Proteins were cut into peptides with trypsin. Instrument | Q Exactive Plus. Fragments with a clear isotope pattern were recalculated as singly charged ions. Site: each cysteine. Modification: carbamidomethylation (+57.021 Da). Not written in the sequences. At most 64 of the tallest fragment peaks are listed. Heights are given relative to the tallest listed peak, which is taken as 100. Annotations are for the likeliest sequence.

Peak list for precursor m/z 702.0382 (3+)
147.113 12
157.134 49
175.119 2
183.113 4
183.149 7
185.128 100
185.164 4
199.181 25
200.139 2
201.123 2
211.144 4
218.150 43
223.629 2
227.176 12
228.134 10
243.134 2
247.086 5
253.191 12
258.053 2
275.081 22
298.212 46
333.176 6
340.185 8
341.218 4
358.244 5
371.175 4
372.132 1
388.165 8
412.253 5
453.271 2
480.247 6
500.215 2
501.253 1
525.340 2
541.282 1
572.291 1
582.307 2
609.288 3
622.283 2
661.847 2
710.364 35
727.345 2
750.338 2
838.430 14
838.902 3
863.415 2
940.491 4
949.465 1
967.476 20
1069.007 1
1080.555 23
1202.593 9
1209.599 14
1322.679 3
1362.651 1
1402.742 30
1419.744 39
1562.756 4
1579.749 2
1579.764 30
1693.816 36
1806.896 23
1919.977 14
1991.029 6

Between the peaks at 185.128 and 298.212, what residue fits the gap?
Gap: 113.084 | Match: leucine or isoleucine (L/I) | Residue mass: 113.084

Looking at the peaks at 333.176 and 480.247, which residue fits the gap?
The gap comes to 147.071. The residue that fits is phenylalanine (F), residue mass 147.068.

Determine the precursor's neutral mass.
2103.093 Da, obtained as 3 × (m/z − 1.00728).

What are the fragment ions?
y1 +K: 147.11
y2 +A: 218.15
y3 +D: 333.18
y4 +F: 480.25
y5 +E: 609.29
y7 +KT: 838.43
y8 +E: 967.48
y9 +I: 1080.56
y10 +E: 1209.60
y11 +L: 1322.68
y11(2+): 661.85
y12 +P: 1419.74
y12(2+): 710.36
y13 +C: 1579.76
y14 +N: 1693.82
y15 +L: 1806.90
y16 +L: 1919.98
y17 +A: 1991.03
b2 +IA: 185.13
b3 +L: 298.21
b5 +LN: 525.34
y2-H2O: 200.14
y2-NH3: 201.12
y8-H2O: 949.47
y13-NH3: 1562.76
y14-NH3(2+): 838.90
a2: 157.13
internal-PL-CO: 183.15
internal-LL-CO: 199.18
internal-PL: 211.14
internal-LL: 227.18
internal-LN: 228.13
internal-LE: 243.13
internal-NC-CO: 247.09
internal-NC: 275.08
internal-PLE: 340.19
internal-LLN: 341.22
internal-CPL: 371.18
internal-NCP: 372.13
internal-LNC: 388.17
internal-ALLN: 412.25
internal-PLEI: 453.27
internal-CPLE: 500.22

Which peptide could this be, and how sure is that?
IALLNCPLEIEKTEFDAK
P(correct): 99%
Alternative assignments: none found

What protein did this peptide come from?
Archaeal thermosome subunit (ths2, A0A060HGQ0), residues 246 to 263.

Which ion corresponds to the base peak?
m/z 185.128 represents b2, namely the first 2 residues (IA), charge 1+.

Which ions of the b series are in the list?
b2, b3 and b5.

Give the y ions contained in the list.
y1, y2, y3, y4, y5, y7, y8, y9, y10, y11, y12, y13, y14, y15, y16 and y17.